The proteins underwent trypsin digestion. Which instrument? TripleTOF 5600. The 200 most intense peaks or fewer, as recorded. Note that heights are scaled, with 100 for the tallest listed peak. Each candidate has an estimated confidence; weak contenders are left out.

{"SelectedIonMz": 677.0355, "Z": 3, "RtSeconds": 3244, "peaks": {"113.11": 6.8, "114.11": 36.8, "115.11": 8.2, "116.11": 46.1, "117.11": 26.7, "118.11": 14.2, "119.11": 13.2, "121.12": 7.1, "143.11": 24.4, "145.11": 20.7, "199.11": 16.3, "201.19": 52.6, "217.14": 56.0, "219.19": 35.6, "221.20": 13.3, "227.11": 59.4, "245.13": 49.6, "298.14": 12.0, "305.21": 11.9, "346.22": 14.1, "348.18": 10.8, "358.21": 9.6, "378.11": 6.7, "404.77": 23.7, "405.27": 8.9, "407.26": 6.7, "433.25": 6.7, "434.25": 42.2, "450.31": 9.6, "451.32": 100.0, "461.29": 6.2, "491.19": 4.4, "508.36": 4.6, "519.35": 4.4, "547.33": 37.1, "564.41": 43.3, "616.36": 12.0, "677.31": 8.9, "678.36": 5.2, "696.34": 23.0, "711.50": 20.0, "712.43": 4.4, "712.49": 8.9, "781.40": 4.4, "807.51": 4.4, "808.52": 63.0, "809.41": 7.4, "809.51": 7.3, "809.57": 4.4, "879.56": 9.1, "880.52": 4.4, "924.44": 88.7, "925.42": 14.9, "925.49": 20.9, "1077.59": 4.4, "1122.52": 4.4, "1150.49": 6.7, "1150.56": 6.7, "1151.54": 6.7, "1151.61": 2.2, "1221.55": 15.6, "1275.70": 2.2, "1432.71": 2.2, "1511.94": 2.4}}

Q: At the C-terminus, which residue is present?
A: Lysine [K].

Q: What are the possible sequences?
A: (itraq8)-EIC(mmts)LDPEAPFLK(itraq8), probability 99%

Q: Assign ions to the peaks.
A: 113.11 = tag reporter | 114.11 = tag reporter | 115.11 = tag reporter | 116.11 = tag reporter | 117.11 = tag reporter | 118.11 = tag reporter | 119.11 = tag reporter | 121.12 = tag reporter | 245.13 = int. PF | 305.21 = intact tag | 358.21 = int. PFL | 404.77 = y4^2 | 434.25 = b1 | 451.32 = y1 | 519.35 = a2 | 547.33 = b2 | 564.41 = y2 | 696.34 = b3 | 808.52 = y4 | 809.41 = b4 | 879.56 = y5 | 924.44 = b5 | 1150.56 = b7